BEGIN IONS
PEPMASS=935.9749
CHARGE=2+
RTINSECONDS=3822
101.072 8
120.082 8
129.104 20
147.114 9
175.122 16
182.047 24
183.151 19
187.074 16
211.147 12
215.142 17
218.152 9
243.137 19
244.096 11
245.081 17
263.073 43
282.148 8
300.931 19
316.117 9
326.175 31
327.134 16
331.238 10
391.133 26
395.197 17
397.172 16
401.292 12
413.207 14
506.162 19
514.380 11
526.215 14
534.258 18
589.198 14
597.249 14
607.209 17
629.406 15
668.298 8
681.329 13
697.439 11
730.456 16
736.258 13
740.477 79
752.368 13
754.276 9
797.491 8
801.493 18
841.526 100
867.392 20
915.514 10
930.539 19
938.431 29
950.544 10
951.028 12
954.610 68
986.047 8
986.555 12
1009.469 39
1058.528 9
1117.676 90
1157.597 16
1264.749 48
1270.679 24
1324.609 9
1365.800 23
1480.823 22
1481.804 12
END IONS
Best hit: DM[Oxidation]QDTFYITPEILLR
Est. probability: 99%
Mods: oxidation on M2
Formula: C84H131N19O27S
Monoisotopic mass: 1869.9183 Da
Precursor error: +9.1 ppm
Intensity explained: 50%
Backbone bonds with an ion: 11 of 14
Order not fixed by the main ion series: D1-M2, P10-E11
Peak labels:
- 841.526: y7
- 1117.676: y9
- 740.477: y6
- 954.610: y8
- 1264.749: y10
- 263.073: b2
- 391.133: b3
- 1365.800: y11
- 1480.823: y12
- 506.162: b4
- 607.209: b5
- 215.142: internal IT
- 175.122: y1
- 327.134: b3-CH4SO
- 589.198: b5-H2O
- 401.292: y3
- 244.096: internal QD
- 514.380: y4
- 754.276: b6
- 101.072: immonium Q
- 120.082: immonium F
Probably co-isolated: ELMAEAGDKLVLPIDSIAADAFSNDAK (3+, m/z 935.49): y1 147.114, y2 218.152, b2 243.137, y5 534.258, y6 681.329, y7 752.368, y8 867.392, y9 938.431, y10 1009.469, b10 1058.528, b11 1157.597

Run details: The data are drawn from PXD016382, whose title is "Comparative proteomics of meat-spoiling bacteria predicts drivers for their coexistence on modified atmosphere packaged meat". Sample conditions: material: bacterial cells; medium: meat simulation medium; time: exponential growth phase. Protein digestion was performed with trypsin. The spectra come from Q Exactive HF-X, and fragmentation was by HCD.